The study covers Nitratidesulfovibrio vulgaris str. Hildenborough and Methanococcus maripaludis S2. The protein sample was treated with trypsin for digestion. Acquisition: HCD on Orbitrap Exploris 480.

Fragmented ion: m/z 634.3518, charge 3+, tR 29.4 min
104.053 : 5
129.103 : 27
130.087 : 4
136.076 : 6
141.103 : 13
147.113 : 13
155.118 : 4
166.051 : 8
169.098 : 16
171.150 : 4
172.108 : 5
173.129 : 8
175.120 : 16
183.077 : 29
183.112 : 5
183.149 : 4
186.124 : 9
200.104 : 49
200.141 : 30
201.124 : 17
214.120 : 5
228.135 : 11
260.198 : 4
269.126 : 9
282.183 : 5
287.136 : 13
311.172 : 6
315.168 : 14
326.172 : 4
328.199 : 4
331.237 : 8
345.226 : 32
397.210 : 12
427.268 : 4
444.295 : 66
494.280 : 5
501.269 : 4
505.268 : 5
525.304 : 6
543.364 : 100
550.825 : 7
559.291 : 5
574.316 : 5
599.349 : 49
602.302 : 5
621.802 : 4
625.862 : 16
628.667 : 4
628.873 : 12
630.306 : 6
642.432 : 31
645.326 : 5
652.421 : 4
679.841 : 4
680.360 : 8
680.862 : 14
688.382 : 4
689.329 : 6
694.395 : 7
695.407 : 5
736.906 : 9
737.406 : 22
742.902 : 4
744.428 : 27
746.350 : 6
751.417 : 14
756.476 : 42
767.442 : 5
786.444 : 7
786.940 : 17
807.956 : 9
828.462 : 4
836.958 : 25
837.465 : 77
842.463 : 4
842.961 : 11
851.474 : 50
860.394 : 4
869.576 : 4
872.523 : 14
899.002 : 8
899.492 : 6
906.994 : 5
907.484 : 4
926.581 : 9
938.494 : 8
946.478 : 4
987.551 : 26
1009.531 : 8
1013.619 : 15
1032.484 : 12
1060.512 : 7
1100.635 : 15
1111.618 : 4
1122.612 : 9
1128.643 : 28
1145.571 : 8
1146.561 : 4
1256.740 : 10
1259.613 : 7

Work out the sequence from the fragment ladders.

At charge 3+, a precursor m/z of 634.3518 gives a neutral mass of 1900.034 Da.

y series, read from the C-terminus, starting from water plus a proton (19.018):
y1 175.120: +156.102 = R
y3 345.226: +170.106 = a mass that would fit A + V, or G + L/I
y4 444.295: +99.069 = V
y5 543.364: +99.069 = V
y6 642.432: +99.068 = V
y7 756.476: +114.044 = N
y9 926.581: +170.105 = a mass that would fit A + V, or G + L/I
y10 1013.619: +87.038 = S
y11 1128.643: +115.024 = D
y12 1256.740: +128.097 = K
MH+ - last y ion: 644.30 = a stretch that the mass alone does not identify

From the N-terminus, the b series, with one proton (1.007) as its origin:
b2 200.104: +199.097 = a mass that would fit A + Q
b3 287.136: +87.032 = S
b 1032.484: +745.348 = a stretch that the mass alone does not identify
b 1145.571: +113.087 = L/I
b 1259.613: +114.042 = N

Joining the ladders at b 287.136 and y 1256.740: 358.17 = a stretch that the mass alone does not identify
Joining the ladders at b 1032.484 and y 926.581: 57.02 = G

From these steps alone: <gap 199.097>S<gap 358.17>KDSGLNVVV<gap 170.106>R. L is written for L/I.

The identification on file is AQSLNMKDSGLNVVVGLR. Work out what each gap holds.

199.097 = AQ (calculated 199.096)
358.17 = LNM (calculated 358.167)
170.106 = GL (calculated 170.106)
Peptide mass: 1900.020 Da (calculated).

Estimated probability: 99%
Assignments:
- y1, 175.120
- y3, 345.226
- y4, 444.295
- y5, 543.364
- y6, 642.432
- y7, 756.476
- y9, 926.581
- y10, 1013.619
- y11, 1128.643
- y12, 1256.740
- y12(2+), 628.873
- y13(2+), 694.395
- y14(2+), 751.417
- y15(2+), 807.956
- y16(2+), 851.474
- b2, 200.104
- b3, 287.136
- b10, 1032.484
- b11, 1145.571
- b12, 1259.613
- b12(2+), 630.306
- b13(2+), 679.841
- y3-17, 328.199
- y4-17, 427.268
- y11-17, 1111.618
- y14-17(2+), 742.902
- y16-18(2+), 842.463
- y16-17(2+), 842.961
- y17-17(2+), 906.994
- b2-17, 183.077
- b3-18, 269.126
- b12-17(2+), 621.802
- a2, 172.108
- int(SL-28), 173.129
- int(NV-28), 186.124
- int(LN-28), 200.141
- int(SL), 201.124
- int(NV), 214.120
- int(LN), 228.135
- int(SLN), 315.168
- imm M, 104.053